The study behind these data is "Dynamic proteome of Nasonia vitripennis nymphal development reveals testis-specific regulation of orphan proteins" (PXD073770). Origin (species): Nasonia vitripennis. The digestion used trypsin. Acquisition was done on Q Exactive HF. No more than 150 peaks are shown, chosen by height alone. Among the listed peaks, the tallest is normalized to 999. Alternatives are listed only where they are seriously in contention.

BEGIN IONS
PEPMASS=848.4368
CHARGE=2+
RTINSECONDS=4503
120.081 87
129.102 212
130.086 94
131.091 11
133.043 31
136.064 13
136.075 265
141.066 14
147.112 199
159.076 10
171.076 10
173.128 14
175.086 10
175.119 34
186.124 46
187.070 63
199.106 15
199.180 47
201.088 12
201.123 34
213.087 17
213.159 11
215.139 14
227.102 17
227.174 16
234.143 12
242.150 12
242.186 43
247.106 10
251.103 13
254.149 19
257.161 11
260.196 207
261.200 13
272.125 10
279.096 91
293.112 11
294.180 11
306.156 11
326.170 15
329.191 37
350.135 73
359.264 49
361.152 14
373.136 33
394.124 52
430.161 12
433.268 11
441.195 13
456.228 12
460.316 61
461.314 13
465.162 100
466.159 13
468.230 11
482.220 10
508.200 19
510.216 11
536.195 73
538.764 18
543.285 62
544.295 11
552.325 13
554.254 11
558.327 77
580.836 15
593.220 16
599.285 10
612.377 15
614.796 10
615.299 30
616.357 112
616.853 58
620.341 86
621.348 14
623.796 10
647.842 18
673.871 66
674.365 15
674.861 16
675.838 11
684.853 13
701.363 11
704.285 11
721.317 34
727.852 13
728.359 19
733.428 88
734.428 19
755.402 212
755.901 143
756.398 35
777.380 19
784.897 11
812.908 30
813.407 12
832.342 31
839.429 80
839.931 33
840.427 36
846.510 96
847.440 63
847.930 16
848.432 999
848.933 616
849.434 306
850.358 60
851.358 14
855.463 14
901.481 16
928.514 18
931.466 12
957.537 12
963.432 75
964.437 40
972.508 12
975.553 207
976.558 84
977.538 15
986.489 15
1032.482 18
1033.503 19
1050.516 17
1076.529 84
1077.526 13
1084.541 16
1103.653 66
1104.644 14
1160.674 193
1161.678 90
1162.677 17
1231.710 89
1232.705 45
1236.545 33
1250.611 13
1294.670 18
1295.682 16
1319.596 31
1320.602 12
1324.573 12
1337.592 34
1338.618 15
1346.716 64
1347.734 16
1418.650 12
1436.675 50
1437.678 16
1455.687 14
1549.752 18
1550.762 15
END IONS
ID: ADYDAGKELLC[Carbamidomethyl]TVLK, very high
Modified residues: carbamidomethylation on C11 | Mass error: +2.4 ppm | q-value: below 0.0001 | Protein: Eukaryotic translation initiation factor 5A (100115070, K7IUS7) | Protein positions: 128-142 | Taxon: Nasonia vitripennis | Observed mass: 1694.859 Da | Residues the ladder does not order: none
Marked peaks: 147.112 = y1 +K, 260.196 = y2 +L, 359.264 = y3 +V, 460.316 = y4 +T, 620.341 = y5 +C[Carbamidomethyl], 733.428 = y6 +L, 846.510 = y7 +L, 975.553 = y8 +E, 1103.653 = y9 +K, 552.325 = y9++, 1160.674 = y10 +G, 580.836 = y10++, 1231.710 = y11 +A, 616.357 = y11++, 1346.716 = y12 +D, 673.871 = y12++, 755.402 = y13++ +Y, 812.908 = y14++ +D, 187.070 = b2 +AD, 350.135 = b3 +Y, 465.162 = b4 +D, 536.195 = b5 +A, 593.220 = b6 +G, 721.317 = b7 +K, 850.358 = b8 +E, 963.432 = b9 +L, 482.220 = b9++, 1076.529 = b10 +L, 538.764 = b10++, 1236.545 = b11 +C[Carbamidomethyl], 1337.592 = b12 +T, 1436.675 = b13 +V, 1549.752 = b14 +L, 129.102 = y1-H2O, 130.086 = y1-NH3, 242.186 = y2-H2O, 957.537 = y8-H2O, 704.285 = b7-NH3, 832.342 = b8-H2O, 1319.596 = b12-H2O, 1418.650 = b13-H2O, 159.076 = a2, 508.200 = a5, 839.429 = p-H2O++, 848.432 = p++, 173.128 = int. TV-CO, 186.124 = int. GK, 199.180 = int. LL-CO, 201.123 = int. TV, 213.159 = int. VL, 227.174 = int. LL, 251.103 = int. DY-CO, 257.161 = int. AGK, 279.096 = int. DY, 361.152 = int. C[Carbamidomethyl]TV, 394.124 = int. DYD, 133.043 = imm(C(cam)), 136.075 = imm(Y), 131.091 = y1-NH3 M+1, 261.200 = y2 M+1, 616.853 = y11++ M+1, 621.348 = y5 M+1, 734.428 = y6 M+1, 755.901 = y13++ M+1, 756.398 = y13++ M+2, 813.407 = y14++ M+1, 839.931 = p-H2O++ M+1, 840.427 = p-H2O++ M+2, 848.933 = p++ M+1, 849.434 = p++ M+2, 851.358 = b8 M+1, 964.437 = b9 M+1, 976.558 = y8 M+1, 1077.526 = b10 M+1, 1161.678 = y10 M+1, 1162.677 = y10 M+2, 1232.705 = y11 M+1, 1320.602 = b12-H2O M+1, 1437.678 = b13 M+1, 1550.762 = b14 M+1